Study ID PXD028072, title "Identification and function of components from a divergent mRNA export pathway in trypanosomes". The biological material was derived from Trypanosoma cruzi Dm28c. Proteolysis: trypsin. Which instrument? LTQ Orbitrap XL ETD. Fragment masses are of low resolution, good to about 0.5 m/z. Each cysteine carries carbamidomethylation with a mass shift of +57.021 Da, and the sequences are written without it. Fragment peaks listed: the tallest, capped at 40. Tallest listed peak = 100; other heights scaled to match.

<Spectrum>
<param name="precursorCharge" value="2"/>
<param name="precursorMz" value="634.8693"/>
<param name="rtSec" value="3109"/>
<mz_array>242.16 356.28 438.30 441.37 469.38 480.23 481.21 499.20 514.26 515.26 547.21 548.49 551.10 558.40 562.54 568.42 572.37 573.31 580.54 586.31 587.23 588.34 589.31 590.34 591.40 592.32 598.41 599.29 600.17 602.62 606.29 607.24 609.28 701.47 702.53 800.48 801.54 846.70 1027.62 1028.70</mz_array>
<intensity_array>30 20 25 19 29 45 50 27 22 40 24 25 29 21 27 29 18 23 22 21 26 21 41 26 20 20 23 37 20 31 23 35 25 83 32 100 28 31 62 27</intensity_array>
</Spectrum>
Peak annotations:
mz,ion
242.16,b2
356.28,b3
441.37,a4
469.38,b4
514.26,y9++
515.26,y4
568.42,b5
586.31,y5
701.47,y6
702.53,y6 isotope
800.48,y7
801.54,y7 isotope
1027.62,y9
1028.70,y9 isotope
Rank 1: LQNLVDANLLR (confident, 99%)
Calculated mass: 1267.7248 Da
Backbone bonds with an ion: 6 of 10
Protein: Dynein heavy chain (TCDM_06634, V5AWC6)
Position in protein: 1406-1416
Organism: Trypanosoma cruzi
Precursor neutral mass: 1267.724 Da